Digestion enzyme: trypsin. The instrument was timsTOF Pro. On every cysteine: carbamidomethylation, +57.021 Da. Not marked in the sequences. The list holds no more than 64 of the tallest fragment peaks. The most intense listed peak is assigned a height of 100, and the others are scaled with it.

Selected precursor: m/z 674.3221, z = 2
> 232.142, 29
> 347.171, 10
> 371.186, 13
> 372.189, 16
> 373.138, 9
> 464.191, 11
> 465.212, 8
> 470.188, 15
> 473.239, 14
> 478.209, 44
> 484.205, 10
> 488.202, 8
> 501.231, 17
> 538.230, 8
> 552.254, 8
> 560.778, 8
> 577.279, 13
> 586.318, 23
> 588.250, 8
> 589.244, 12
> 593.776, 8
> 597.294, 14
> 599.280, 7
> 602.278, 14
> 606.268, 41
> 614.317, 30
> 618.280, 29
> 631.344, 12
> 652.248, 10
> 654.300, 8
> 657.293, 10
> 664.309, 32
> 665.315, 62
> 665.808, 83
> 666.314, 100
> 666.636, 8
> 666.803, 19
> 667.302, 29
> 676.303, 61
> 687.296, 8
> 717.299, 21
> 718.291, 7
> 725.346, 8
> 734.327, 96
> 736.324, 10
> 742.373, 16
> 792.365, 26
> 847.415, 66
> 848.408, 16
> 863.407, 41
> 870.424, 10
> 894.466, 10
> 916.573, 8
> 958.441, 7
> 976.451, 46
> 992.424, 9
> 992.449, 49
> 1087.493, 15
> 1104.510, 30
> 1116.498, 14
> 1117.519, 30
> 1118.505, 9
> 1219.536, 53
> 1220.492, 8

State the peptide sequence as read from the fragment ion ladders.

The precursor has m/z 674.3221 and charge 2+, which gives a neutral mass of 1346.630 Da.

y series | from C-terminus | start H2O + H+ (19.018):
y2 232.142: +213.124 = a gap that could be G + R, or N + V
y3 347.171: +115.029 = maybe D
y4 478.209: +131.038 = M
y5 606.268: +128.059 = Q
y6 734.327: +128.059 = Q
y7 847.415: +113.088 = L/I
y8 976.451: +129.036 = E
y9 1104.510: +128.059 = Q
y10 1219.536: +115.026 = D
Last y ion to MH+: 128.10 = K

b series (read from the N-terminus; start 1.007, a proton):
b? 372.189: +371.182 = an unread stretch
b? 501.231: +129.042 = E
b? 614.317: +113.086 = L/I
b? 742.373: +128.056 = Q
b? 870.424: +128.051 = Q
b? 1116.498: +246.074 = a gap that could be D + M
Gap between the last b ion and the whole peptide (MH+, less water): 213.13 = a gap that could be G + R, or N + V

From these steps alone: KDQELQQM[115.029 Da][213.124 Da]. L stands for leucine or isoleucine, which have the same mass.

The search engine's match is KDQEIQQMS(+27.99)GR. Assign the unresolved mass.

- S(+27.99): calculated 115.027, observed 115.029
- GR: calculated 213.123, observed 213.124
Calculated mass 1346.625 Da; observed 1346.630 Da.

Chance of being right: 90%
Matched peaks: parent-NH3²⁺+i (666.314); y6 (734.327); parent-NH3²⁺ (665.808); y7 (847.415); parent-H2O²⁺ (665.315); y10 (1219.536); y8 (976.451); y4 (478.209); y5 (606.268); y9 (1104.510); b5 (614.317); y2 (232.142); a5 (586.318); y6-NH3 (717.299); b4 (501.231); b3 (372.189); b6 (742.373); y9-NH3 (1087.493); a4 (473.239); b5-NH3 (597.294); b9 (1116.498); y5-NH3 (589.244); b4-NH3 (484.205); b7 (870.424); y3 (347.171); internal-DQE (373.138); b6-NH3 (725.346); y5-H2O (588.250); y8-H2O (958.441)